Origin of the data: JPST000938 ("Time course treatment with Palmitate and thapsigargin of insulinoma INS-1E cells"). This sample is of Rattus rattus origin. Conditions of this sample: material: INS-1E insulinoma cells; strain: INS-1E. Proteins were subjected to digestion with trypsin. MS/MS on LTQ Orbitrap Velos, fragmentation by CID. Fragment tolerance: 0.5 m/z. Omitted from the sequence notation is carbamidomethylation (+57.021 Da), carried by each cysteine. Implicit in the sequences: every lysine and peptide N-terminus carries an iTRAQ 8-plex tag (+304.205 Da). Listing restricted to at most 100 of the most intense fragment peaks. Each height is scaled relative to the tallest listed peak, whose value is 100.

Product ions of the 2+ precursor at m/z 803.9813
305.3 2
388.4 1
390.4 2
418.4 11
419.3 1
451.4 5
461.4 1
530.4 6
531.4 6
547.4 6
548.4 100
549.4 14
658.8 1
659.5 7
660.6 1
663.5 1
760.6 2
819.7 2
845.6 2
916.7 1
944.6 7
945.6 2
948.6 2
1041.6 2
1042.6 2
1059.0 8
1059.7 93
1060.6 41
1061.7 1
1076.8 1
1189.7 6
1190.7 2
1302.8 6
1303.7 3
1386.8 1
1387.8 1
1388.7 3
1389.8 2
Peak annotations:
| m/z | ion |
|---|---|
| 451.4 | y1 +K |
| 548.4 | y2 +P |
| 663.5 | y3 +D |
| 948.6 | y6 +EGV |
| 1189.7 | y8 +LQ |
| 418.4 | b1 +I |
| 659.5 | b3 +LQ |
| 845.6 | b5 +EG |
| 944.6 | b6 +V |
| 1059.7 | b7 +D |
| 1041.6 | b7-H2O |
| 1042.6 | b7-NH3 |
| 419.3 | b1 iso1 |
| 549.4 | y2 iso1 |
| 660.6 | b3 iso1 |
| 945.6 | b6 iso1 |
| 1060.6 | b7 iso1 |
| 1190.7 | y8 iso1 |
What it could be:
1. ILQEGVDPK, 99%
Calculated mass: 1605.9551 Da | Intensity explained: 84% | Bond coverage: 6 of 8 | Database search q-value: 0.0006 | Precursor neutral mass: 1605.948 Da | Order not fixed by the main ion series: L2-Q3, E4-G5